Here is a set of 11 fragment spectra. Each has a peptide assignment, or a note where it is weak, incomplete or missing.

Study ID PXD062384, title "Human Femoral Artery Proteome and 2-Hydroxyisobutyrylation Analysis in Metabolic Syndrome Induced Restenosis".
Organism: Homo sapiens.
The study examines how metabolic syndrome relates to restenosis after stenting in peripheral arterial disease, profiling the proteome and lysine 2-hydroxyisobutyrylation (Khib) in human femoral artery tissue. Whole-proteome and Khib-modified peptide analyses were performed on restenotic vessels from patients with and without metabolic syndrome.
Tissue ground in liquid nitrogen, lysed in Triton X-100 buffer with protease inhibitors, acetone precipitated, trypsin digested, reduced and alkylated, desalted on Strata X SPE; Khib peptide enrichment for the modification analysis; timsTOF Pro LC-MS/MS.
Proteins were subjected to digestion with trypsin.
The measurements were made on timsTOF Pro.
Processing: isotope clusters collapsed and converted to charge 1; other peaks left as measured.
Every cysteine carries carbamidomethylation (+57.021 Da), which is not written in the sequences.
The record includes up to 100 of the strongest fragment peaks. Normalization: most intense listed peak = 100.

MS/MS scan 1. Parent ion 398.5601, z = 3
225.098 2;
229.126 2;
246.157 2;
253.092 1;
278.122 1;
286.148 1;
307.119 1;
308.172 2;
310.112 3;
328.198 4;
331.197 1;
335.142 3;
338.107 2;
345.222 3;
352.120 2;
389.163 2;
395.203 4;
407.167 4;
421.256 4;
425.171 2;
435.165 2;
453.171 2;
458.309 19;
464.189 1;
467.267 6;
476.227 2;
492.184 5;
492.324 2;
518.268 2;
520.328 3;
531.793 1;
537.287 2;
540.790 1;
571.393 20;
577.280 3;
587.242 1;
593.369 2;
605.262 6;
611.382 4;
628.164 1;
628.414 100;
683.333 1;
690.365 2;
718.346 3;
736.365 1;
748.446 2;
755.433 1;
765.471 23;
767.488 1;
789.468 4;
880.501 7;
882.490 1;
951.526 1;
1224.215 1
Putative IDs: {"LEAN[Deamidated]HGLLVAR": "99%"}
PTMs: deamidation on N4
Molecular formula: C52H88N16O16
Bond coverage: 9 of 10
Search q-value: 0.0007
Order not fixed by the main ion series: A10-R11
Marked peaks: {"628.414": "y6", "765.471": "y7", "571.393": "y5", "458.309": "y4", "880.501": "y8", "605.262": "b6-H2O", "421.256": "int HGLL", "611.382": "y6-NH3", "328.198": "y3-NH3", "718.346": "b7-H2O", "345.222": "y3", "453.171": "int EAN[Deamidated]H", "246.157": "y2", "229.126": "y2-NH3", "308.172": "int HGL", "225.098": "int N[Deamidated]H-CO", "748.446": "y7-NH3", "531.793": "y10-H2O++", "951.526": "y9", "736.365": "b7", "253.092": "int N[Deamidated]H", "540.790": "y10++"}

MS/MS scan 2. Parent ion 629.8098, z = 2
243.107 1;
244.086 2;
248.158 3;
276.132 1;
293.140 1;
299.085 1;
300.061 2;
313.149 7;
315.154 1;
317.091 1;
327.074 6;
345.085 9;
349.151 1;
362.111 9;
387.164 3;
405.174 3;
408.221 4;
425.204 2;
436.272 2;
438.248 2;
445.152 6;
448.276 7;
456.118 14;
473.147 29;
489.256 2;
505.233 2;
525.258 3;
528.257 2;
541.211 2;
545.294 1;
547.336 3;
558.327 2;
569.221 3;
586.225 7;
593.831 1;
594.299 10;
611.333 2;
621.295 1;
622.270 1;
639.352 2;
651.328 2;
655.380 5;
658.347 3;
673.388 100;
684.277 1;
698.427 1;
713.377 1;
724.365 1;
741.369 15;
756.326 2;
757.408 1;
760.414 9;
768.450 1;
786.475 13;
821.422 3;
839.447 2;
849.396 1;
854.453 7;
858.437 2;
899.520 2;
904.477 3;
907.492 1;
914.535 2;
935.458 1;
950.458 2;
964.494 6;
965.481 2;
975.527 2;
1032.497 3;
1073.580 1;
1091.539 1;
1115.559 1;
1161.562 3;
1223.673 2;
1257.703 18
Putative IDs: {"CSN[Ammonia-loss]QLPQSITK": "70%", "CSNQ[Ammonia-loss]LPQSITK": "5%"}
The site of the modification is ambiguous.
Marked peaks for the leading candidate: {"673.388": "y6", "473.147": "b4", "456.118": "b4-NH3", "786.475": "y7", "345.085": "b3", "448.276": "y4", "313.149": "int PQS", "586.225": "b5", "327.074": "b3-H2O", "445.152": "a4", "655.380": "y6-H2O", "248.158": "y2", "914.535": "y8", "558.327": "y5-H2O", "768.450": "y7-H2O", "621.295": "prec-NH3++", "317.091": "a3"}

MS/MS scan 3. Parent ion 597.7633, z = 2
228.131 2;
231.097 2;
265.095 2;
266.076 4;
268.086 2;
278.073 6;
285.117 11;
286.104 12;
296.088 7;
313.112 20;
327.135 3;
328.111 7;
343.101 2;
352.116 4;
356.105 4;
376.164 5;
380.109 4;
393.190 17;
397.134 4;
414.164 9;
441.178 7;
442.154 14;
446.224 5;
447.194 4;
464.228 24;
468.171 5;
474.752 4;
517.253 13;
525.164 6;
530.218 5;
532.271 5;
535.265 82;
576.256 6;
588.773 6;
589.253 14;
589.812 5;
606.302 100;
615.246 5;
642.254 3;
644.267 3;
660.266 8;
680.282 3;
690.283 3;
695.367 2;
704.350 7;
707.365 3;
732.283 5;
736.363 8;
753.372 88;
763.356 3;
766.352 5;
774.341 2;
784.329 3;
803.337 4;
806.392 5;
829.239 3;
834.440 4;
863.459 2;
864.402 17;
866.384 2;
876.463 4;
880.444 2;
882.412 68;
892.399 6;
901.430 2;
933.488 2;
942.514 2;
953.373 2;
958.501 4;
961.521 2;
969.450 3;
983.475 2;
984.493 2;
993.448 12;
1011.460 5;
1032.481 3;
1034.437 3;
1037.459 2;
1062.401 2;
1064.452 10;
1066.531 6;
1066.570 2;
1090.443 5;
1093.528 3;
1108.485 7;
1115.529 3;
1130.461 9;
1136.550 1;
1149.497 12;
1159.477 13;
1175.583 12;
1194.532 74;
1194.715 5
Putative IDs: {"NS[Dehydrated]EEFAAAMSR": "55%", "NSE[Dehydrated]EFAAAMSR": "30%"}
The site of the modification is ambiguous.
Marked peaks for the leading candidate: {"606.302": "y6", "753.372": "y7", "535.265": "y5", "882.412": "y8", "464.228": "y4", "313.112": "b3", "864.402": "y8-H2O", "393.190": "y3", "589.253": "prec-NH3++", "442.154": "b4", "517.253": "y5-H2O", "993.448": "y9-H2O", "285.117": "a3", "414.164": "a4", "660.266": "b6", "296.088": "b3-NH3", "328.111": "int S[Dehydrated]EE", "1011.460": "y9", "376.164": "y3-NH3", "446.224": "y4-H2O", "447.194": "y4-NH3", "784.329": "b8-H2O", "642.254": "b6-H2O"}

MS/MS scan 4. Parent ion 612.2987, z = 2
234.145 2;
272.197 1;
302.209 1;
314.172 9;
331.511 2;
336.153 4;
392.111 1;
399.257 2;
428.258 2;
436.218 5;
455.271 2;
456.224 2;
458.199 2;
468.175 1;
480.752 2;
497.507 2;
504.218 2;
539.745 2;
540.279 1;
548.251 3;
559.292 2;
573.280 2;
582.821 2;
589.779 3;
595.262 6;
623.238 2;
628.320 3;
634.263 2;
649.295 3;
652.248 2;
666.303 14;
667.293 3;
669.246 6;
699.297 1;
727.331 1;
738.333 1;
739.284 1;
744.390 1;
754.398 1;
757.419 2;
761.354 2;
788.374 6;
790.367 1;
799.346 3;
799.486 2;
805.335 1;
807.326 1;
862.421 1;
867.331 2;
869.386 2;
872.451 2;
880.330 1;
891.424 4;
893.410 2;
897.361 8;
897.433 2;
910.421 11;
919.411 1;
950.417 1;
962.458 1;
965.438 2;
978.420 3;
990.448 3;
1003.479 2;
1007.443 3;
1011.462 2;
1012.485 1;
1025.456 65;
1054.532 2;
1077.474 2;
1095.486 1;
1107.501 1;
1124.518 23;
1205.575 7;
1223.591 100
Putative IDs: unidentified

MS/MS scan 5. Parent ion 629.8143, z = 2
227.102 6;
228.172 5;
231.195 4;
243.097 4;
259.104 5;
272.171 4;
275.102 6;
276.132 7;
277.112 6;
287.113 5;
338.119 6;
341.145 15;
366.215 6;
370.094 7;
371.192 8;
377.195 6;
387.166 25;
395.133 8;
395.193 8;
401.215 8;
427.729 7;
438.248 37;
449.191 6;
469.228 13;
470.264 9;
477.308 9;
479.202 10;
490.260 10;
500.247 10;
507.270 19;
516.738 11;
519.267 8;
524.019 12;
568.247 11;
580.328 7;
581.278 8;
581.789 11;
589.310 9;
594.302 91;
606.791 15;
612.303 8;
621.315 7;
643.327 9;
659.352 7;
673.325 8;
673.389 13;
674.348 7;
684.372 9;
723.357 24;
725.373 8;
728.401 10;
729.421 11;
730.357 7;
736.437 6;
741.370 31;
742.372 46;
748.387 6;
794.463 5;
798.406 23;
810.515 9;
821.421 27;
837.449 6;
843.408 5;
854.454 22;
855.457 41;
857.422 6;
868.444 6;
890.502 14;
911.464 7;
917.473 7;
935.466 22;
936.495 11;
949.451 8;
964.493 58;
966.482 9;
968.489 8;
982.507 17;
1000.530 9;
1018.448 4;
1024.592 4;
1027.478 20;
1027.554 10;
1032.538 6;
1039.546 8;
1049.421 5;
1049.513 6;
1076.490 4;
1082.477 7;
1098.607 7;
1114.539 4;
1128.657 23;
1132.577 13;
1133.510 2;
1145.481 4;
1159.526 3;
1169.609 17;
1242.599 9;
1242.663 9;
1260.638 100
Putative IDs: unassigned

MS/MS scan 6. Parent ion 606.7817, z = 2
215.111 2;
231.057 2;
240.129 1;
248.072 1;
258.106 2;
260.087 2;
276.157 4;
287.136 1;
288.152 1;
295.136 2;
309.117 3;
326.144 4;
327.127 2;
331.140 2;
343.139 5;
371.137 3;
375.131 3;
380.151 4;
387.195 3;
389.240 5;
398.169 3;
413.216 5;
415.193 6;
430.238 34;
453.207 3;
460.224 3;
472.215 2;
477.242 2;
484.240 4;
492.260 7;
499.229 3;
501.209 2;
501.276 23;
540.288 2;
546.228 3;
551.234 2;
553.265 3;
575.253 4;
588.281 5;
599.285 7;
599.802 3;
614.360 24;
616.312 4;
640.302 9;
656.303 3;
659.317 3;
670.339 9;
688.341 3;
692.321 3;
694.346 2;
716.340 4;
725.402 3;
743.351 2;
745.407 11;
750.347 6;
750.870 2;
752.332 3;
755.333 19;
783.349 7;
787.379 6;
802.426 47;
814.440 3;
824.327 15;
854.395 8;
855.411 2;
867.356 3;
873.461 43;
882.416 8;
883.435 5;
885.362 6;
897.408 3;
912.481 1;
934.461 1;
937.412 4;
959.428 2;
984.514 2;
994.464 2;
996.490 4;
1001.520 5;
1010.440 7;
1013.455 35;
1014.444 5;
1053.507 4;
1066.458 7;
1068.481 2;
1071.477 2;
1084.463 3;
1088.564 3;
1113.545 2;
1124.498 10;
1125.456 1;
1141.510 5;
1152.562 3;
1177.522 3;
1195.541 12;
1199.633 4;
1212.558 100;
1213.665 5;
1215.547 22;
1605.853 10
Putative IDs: {"AQMVQEDLEK with a sodium ion in place of a proton (+21.982 Da); the site is not settled": "40%"}
Marked peaks: {"1212.558": "prec", "1013.455": "y8", "824.327": "b7", "1124.498": "y9-NH3", "882.416": "y7", "783.349": "y6", "1066.458": "b9", "389.240": "y3", "1141.510": "y9", "937.412": "b8", "276.157": "y2", "331.140": "b3"}

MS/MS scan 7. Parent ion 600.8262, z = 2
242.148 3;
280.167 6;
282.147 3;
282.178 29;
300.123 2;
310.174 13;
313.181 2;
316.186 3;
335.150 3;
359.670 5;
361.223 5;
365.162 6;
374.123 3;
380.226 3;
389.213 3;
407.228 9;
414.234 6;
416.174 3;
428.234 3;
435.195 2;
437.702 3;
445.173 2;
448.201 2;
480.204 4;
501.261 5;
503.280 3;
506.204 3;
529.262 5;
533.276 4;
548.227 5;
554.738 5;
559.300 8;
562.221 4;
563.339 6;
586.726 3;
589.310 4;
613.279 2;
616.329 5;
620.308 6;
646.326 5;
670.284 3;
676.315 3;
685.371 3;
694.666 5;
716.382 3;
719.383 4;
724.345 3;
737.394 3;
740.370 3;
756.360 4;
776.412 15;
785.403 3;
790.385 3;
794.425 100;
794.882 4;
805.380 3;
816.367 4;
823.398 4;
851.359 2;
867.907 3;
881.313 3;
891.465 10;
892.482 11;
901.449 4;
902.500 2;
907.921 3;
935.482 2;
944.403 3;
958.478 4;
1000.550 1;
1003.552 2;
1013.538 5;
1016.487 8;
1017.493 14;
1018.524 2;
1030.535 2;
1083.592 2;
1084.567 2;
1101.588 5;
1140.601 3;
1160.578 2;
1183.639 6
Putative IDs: {"VD[Dehydrated]LPGSSTTLTK": "40%"}
Marked peaks: {"794.425": "y8", "282.178": "a3", "776.412": "y8-H2O", "310.174": "b3", "891.465": "y9", "407.228": "b4", "620.308": "b7-H2O", "563.339": "y5", "1101.588": "y11", "719.383": "y7-H2O", "533.276": "b6-H2O", "737.394": "y7", "316.186": "int TTL", "389.213": "b4-H2O", "935.482": "b10-H2O", "1084.567": "y11-NH3"}

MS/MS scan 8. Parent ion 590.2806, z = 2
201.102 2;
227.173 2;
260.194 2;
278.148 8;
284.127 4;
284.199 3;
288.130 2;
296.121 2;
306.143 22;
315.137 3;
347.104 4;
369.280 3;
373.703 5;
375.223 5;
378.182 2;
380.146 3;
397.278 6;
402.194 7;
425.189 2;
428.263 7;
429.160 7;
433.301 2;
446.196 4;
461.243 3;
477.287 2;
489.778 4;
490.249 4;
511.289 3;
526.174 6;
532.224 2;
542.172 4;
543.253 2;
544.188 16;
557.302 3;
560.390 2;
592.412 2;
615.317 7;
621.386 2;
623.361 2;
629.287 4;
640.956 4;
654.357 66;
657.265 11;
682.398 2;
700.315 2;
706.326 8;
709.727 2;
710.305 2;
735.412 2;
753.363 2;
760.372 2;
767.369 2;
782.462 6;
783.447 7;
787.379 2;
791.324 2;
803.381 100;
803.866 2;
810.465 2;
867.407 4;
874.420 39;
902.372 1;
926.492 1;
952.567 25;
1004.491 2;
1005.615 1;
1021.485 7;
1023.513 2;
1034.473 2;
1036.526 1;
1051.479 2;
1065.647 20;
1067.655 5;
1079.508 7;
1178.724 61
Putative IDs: {"TGFAPDTDDLK": "99%"}
PTMs: none
Molecular formula: C51H78N12O20
Bond coverage: 7 of 10
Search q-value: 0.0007
Peptide ends: one end was not made by the enzyme
Order not fixed by the main ion series: T1-G2, D6-T7, L10-K11
Marked peaks: {"803.381": "y7", "874.420": "y8", "306.143": "b3", "544.188": "int PDTDD", "706.326": "y6", "278.148": "a3", "429.160": "int PDTD", "402.194": "y7++", "1021.485": "y9", "375.223": "y3", "284.127": "int APD", "490.249": "y4", "260.194": "y2", "288.130": "b3-H2O"}

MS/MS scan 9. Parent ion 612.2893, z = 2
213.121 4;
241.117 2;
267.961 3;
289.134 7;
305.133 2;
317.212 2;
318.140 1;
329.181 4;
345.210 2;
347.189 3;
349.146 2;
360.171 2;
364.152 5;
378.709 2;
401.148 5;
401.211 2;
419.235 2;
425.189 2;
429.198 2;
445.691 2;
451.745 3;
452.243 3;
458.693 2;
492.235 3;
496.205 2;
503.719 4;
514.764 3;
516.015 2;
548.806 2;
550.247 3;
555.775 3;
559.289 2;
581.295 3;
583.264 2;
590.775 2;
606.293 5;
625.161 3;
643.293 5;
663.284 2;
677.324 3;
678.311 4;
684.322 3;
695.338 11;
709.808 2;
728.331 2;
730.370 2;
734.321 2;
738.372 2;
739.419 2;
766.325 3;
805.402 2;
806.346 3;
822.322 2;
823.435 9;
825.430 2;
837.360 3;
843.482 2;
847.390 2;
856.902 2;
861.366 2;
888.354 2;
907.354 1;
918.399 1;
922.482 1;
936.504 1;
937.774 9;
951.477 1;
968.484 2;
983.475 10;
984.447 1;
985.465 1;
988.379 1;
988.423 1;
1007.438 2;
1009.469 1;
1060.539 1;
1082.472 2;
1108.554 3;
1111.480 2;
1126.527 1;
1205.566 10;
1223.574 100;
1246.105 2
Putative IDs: {"[Delta:H(2)C(2)]-DVCKNYAEAK": "80%"}
Marked peaks: {"1223.574": "prec", "695.338": "y6", "983.475": "y8", "823.435": "y7", "364.152": "int YAE", "401.148": "b3", "643.293": "b5", "329.181": "y3-H2O", "213.121": "a2", "678.311": "y6-NH3", "503.719": "b8++", "581.295": "y5", "806.346": "b6", "677.324": "y6-H2O", "492.235": "y8++", "347.189": "y3", "241.117": "b2", "988.423": "b8-H2O"}

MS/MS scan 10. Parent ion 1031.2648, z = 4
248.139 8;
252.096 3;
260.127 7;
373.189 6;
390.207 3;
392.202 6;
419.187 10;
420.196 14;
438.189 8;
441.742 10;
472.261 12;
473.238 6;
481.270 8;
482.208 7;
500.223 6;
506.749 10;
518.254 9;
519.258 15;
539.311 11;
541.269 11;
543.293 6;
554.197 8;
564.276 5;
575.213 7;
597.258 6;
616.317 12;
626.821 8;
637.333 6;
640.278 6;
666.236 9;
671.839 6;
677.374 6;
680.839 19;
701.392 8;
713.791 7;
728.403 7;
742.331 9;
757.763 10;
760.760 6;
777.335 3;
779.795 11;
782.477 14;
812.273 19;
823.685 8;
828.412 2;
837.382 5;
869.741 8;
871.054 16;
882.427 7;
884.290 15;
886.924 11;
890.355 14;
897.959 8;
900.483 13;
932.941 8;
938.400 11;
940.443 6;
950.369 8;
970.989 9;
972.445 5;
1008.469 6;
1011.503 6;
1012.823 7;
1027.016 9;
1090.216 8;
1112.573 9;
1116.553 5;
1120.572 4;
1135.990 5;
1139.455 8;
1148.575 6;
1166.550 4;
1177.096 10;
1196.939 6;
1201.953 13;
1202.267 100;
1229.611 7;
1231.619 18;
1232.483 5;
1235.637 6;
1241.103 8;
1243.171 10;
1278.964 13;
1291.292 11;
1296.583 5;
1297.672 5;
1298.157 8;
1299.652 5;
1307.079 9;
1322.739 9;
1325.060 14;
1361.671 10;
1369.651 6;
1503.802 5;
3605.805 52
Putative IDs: {"GDVFVPMESRPDVVLQGNQMSITFLEPAYPTPGHVHR selected as M+1": "30%", "GDVFVPMESRPDVVLQGN[Deamidated]QMSITFLEPAYPTPGHVHR": "15%", "GDVFVPMESRPDVVLQGNQ[Deamidated]MSITFLEPAYPTPGHVHR": "10%"}
Marked peaks for the leading candidate: {"680.839": "y12++", "1231.619": "y11", "519.258": "b5 iso1", "900.483": "y8", "1201.953": "y32+++", "616.317": "y11++", "419.187": "b4", "441.742": "y8-H2O++", "1027.016": "y18++", "970.989": "b18++", "518.254": "b5", "671.839": "y12-H2O++", "1116.553": "y10-H2O"}

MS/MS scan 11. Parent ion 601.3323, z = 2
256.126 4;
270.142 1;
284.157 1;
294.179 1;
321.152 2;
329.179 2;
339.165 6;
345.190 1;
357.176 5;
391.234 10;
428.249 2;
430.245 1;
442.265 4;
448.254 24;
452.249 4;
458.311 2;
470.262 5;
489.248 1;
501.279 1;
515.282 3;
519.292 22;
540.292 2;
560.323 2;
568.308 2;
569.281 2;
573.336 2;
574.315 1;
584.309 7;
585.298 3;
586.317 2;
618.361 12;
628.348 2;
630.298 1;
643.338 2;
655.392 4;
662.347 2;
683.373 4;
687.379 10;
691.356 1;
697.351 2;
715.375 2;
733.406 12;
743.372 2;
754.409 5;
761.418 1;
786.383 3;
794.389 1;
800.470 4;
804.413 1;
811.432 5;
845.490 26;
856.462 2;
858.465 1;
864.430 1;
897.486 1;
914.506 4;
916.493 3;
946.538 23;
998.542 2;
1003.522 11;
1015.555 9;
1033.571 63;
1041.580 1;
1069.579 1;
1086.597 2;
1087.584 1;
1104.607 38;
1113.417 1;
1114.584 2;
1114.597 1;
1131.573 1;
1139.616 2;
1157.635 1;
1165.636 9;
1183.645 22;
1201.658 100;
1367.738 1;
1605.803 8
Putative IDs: {"PASTLNVAGPFK": "99%"}
PTMs: none
Molecular formula: C55H88N14O16
Bond coverage: 10 of 11
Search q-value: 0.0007
Order not fixed by the main ion series: F11-K12
Marked peaks: {"1201.658": "prec", "1033.571": "y10", "1104.607": "y11", "845.490": "y8", "448.254": "y4", "946.538": "y9", "519.292": "y5", "618.361": "y6", "391.234": "y3", "1015.555": "y10-H2O", "584.309": "b6", "339.165": "b4-H2O", "357.176": "b4", "754.409": "b8", "470.262": "b5", "811.432": "b9", "683.373": "b7", "442.265": "a5", "256.126": "b3", "452.249": "b5-H2O", "715.375": "y7-NH3", "1086.597": "y11-H2O", "428.249": "int TLNV", "430.245": "y4-H2O", "1087.584": "y11-NH3", "294.179": "y2"}